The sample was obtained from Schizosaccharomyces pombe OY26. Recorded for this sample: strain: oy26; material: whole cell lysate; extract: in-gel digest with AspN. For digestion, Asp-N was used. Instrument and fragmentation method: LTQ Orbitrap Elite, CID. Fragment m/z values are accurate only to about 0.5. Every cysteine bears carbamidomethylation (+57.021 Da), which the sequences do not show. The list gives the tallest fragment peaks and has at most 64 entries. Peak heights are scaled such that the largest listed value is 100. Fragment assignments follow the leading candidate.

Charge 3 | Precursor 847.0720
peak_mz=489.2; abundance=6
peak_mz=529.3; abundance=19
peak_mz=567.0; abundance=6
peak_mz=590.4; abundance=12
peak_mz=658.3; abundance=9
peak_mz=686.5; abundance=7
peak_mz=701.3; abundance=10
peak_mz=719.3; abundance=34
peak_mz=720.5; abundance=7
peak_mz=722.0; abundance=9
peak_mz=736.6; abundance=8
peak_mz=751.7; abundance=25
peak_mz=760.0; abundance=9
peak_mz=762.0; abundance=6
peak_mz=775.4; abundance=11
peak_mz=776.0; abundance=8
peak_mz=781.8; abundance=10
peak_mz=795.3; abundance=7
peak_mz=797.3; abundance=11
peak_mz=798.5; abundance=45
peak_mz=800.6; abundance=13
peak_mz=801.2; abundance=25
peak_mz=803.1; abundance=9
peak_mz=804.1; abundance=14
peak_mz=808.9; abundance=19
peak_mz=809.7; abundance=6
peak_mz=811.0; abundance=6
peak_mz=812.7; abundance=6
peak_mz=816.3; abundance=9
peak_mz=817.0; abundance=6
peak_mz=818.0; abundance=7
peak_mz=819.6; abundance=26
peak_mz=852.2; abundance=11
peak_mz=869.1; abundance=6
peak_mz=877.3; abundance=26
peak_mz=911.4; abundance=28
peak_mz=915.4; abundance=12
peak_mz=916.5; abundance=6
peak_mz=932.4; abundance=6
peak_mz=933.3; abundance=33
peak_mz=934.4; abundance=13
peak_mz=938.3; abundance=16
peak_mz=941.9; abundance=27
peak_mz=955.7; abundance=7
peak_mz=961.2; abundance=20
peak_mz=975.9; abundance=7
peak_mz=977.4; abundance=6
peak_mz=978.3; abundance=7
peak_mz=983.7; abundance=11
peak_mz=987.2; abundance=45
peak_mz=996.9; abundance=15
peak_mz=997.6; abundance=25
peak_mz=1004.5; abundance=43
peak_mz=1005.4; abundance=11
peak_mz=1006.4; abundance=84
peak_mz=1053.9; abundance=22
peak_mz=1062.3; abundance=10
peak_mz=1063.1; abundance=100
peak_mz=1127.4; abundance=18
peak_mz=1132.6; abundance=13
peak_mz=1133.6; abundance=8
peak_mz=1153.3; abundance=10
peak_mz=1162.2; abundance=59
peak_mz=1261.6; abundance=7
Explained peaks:
| m/z | ion |
|---|---|
| 489.2 | y5+ |
| 590.4 | y6+ |
| 719.3 | y7+ |
| 933.3 | y9+ |
| 1004.5 | y10+ |
| 1132.6 | y11+ |
| 567.0 | y11++ |
| 1261.6 | y12+ |
| 760.0 | y14++ |
| 1006.4 | y18++ |
| 1162.2 | y21++ |
| 808.9 | y22+++ |
| 529.3 | b5+ |
| 658.3 | b6+ |
| 804.1 | b14++ |
| 911.4 | b16++ |
| 975.9 | b17++ |
| 798.5 | b22+++ |
| 701.3 | y7-H2O+ |
| 816.3 | y8-H2O+ |
| 915.4 | y9-H2O+ |
| 686.5 | y13-H2O++ |
| 932.4 | y17-H2O++ |
| 720.5 | y7+ M+1 |
| 934.4 | y9+ M+1 |
| 1005.4 | y10+ M+1 |
| 1133.6 | y11+ M+1 |
Peptide matches:
  DTAKIEESFEQEKAVDETGVDAK, 99%
PTMs: none | Precursor error: -1.2 ppm | Explained intensity: 48% | Bond coverage: 13 of 22 | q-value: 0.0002 | Precursor neutral mass: 2538.194 Da